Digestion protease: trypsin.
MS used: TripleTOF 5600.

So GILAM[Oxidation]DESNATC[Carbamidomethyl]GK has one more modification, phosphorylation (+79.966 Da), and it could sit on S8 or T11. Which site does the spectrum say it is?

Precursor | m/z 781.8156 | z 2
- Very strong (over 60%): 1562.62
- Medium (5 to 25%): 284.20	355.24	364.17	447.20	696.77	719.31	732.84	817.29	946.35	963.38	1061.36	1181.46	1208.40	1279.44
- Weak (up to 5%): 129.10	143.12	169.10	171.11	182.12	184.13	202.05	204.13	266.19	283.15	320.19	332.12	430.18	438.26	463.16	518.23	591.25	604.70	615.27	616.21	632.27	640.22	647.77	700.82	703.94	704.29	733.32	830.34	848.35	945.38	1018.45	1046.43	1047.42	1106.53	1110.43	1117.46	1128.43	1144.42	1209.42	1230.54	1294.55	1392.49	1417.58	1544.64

On the basis of y5 at 616.21 and b10 at 1018.45, the site that fits is T11, not S8. site: T11 | peptide: GILAM[Oxidation]DESNAT[Phospho]C[Carbamidomethyl]GK.

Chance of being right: 98%
Annotated peaks:
1562.62 → precursor
732.84 → precursor-H3PO4++
1279.44 → y11
1208.40 → y10
284.20 → b3
447.20 → y4-H3PO4
817.29 → y7
963.38 → y9-H3PO4
1061.36 → y9
719.31 → y7-H3PO4
1181.46 → b11-H2O
696.77 → y12++
946.35 → y8
355.24 → b4
647.77 → y12-H3PO4++
1110.43 → y10-H3PO4
1018.45 → b10
518.23 → y5-H3PO4
640.22 → y11++
604.70 → y10++
848.35 → y8-H3PO4
171.11 → b2
143.12 → a2
616.21 → y5
204.13 → y2
266.19 → b3-H2O
1294.55 → y12-H3PO4